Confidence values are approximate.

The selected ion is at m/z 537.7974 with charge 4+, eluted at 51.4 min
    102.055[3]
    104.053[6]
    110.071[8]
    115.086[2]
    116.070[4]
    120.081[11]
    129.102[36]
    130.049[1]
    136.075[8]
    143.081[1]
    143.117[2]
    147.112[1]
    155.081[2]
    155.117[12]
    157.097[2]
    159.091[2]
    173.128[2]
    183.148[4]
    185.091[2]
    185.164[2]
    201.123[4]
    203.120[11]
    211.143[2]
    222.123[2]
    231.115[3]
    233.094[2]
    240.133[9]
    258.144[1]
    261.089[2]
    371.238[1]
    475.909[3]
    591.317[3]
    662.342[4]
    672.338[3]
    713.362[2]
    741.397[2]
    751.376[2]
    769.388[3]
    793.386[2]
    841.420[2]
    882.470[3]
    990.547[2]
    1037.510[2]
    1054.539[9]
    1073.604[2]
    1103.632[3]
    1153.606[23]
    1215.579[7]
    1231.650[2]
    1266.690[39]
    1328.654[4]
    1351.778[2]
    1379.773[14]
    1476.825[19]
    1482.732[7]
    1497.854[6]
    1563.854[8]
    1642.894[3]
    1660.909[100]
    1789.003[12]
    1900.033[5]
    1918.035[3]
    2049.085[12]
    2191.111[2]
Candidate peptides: {"VMEKPSPLLVGREFVRQY": "confident, 99%"}
Elemental formula: C98H158N26O26S | Calculated mass: 2147.1561 Da | Precursor mass error: +2.0 ppm | Cleavages seen: 11 of 17 | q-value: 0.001
Peak labels:
1660.909	y14
1266.690	y10
129.102	internal VG-CO
1153.606	y9
1476.825	y12
1379.773	y11
1789.003	y15
2049.085	y17
120.081	immonium F
203.120	a2
240.133	internal EK-H2O
1054.539	y8
136.075	immonium Y
1563.854	y13
104.053	immonium M
1900.033	y16-H2O
183.148	internal PL-CO
1642.894	y14-H2O
231.115	b2
102.055	immonium E
672.338	b6
882.470	b8
769.388	b7
1918.035	y16
1037.510	y8-NH3
211.143	internal PL
185.091	internal PS
751.376	b7-H2O
157.097	internal VG
261.089	internal ME
741.397	a7
233.094	internal ME-CO
841.420	y6
258.144	internal EK

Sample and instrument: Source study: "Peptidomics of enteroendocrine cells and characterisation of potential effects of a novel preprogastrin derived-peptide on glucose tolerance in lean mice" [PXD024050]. The analysed material came from Mus musculus. No protease was used to prepare these peptides. The mass spectrometer was Q Exactive.